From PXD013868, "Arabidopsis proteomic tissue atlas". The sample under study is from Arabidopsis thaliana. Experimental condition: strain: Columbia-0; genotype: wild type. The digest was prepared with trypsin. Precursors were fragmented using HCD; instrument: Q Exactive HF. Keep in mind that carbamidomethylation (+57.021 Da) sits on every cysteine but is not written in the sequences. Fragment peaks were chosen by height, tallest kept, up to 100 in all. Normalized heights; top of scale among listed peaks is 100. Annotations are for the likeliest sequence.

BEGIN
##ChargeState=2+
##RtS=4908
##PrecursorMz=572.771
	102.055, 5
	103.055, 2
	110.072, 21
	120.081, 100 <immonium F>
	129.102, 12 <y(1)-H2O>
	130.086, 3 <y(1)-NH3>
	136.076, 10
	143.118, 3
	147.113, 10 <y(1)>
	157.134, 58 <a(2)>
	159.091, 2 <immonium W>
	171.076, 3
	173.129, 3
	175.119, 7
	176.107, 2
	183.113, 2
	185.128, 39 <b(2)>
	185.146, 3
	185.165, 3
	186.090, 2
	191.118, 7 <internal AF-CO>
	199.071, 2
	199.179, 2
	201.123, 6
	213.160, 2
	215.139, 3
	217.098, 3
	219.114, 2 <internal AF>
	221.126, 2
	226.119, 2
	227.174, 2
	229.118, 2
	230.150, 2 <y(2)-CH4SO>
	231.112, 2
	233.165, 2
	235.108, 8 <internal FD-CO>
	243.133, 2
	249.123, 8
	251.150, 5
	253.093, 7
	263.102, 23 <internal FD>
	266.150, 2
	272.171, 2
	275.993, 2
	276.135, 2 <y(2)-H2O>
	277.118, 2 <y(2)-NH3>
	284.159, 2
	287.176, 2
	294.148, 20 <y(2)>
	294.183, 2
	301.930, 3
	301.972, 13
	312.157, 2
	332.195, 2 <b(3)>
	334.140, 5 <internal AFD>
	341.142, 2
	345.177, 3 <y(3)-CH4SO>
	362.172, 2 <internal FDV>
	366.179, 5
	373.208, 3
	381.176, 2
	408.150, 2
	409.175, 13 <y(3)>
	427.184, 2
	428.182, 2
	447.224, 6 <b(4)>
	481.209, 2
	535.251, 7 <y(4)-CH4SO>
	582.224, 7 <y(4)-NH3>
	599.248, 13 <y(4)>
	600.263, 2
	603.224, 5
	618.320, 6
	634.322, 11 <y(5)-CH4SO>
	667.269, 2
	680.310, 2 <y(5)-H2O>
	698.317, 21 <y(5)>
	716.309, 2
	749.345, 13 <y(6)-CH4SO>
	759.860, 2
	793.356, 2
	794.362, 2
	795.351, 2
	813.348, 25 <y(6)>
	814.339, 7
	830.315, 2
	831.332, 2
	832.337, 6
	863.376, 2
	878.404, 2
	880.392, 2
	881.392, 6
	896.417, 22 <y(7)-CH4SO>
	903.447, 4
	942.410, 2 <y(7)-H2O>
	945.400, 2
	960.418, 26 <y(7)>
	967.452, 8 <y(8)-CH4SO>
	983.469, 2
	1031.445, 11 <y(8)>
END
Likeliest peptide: LAFDVW(+3.99)DM(+15.99)K (confidence 90%)
Modifications: oxidation to kynurenine on W6 and oxidation on M8; Formula: C52H77N11O16S; Intensity explained: 69%; Bonds covered: 8 of 8; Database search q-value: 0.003; Observed mass: 1143.527 Da; Residues whose order the peaks leave open: none